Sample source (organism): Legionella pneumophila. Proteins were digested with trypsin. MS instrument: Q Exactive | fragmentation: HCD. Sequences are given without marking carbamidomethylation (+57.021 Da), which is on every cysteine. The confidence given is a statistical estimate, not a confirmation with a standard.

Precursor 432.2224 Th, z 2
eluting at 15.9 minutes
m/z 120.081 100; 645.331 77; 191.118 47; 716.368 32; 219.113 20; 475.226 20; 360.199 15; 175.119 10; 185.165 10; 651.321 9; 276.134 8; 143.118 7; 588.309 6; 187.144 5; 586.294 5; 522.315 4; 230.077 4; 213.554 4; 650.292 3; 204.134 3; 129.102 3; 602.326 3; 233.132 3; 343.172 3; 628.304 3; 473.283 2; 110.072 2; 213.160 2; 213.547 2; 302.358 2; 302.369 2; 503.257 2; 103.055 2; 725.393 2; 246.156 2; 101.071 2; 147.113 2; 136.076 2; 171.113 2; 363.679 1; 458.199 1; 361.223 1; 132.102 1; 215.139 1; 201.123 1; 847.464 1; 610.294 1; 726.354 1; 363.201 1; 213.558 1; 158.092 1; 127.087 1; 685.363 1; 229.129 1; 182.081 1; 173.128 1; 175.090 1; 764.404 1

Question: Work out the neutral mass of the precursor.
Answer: It comes to 862.430 Da, via (m/z − 1.00728) × 2.

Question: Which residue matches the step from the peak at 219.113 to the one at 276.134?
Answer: The gap equals 57.021 and corresponds to glycine (G), which has a residue mass of 57.021.

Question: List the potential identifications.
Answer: FAGIDNAR - 0.99

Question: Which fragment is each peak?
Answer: {"imm(F)": 120.081, "internal GI-CO": 143.118, "y1-NH3": 158.092, "internal GI": 171.113, "y1": 175.119, "a2": 191.118, "b2": 219.113, "y2-NH3": 229.129, "internal DN": 230.077, "y2": 246.156, "b3": 276.134, "y3-NH3": 343.172, "y3": 360.199, "y4-NH3": 458.199, "y4": 475.226, "y5": 588.309, "y6-NH3": 628.304, "y6": 645.331, "y7": 716.368}

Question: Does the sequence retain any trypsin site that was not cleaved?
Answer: Missed cleavages: none.

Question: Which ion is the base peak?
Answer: m/z: 120.081 | Ion: imm(F) | Description: the immonium ion of phenylalanine

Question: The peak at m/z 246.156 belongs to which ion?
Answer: Peak m/z 246.156 -> y2: the last 2 residues (AR), charge 1+.

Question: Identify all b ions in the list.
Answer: b2 and b3.